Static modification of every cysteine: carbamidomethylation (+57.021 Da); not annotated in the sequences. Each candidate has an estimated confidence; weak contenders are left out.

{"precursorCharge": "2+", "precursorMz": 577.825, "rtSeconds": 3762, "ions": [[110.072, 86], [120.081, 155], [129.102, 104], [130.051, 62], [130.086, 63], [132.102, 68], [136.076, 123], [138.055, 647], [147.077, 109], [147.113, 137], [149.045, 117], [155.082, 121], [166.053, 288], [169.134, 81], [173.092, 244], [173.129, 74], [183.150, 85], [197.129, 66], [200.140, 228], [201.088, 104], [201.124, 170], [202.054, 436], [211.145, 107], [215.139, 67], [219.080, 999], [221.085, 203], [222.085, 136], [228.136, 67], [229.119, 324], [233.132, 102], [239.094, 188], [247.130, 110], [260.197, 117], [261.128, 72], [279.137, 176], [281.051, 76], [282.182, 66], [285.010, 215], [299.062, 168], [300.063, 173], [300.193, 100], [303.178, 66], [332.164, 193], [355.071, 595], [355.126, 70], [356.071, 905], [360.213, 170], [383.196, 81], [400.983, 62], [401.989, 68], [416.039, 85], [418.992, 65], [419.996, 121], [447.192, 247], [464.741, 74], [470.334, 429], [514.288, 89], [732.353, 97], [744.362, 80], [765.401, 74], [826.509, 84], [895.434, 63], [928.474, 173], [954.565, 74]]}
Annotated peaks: y1 147.11 | y2 260.20 | y4 470.33 | y7 826.51 | y8 954.57 | b2 201.09 | y1-H2O 129.10 | y1-NH3 130.09 | a2 173.09
Likeliest peptide: AEQENIPILK, 0.80; none of these, 0.20

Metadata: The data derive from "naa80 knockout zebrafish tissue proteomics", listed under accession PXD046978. The specimen is from Danio rerio. Cleavage enzyme: trypsin. These are HCD spectra acquired on Orbitrap Exploris 480.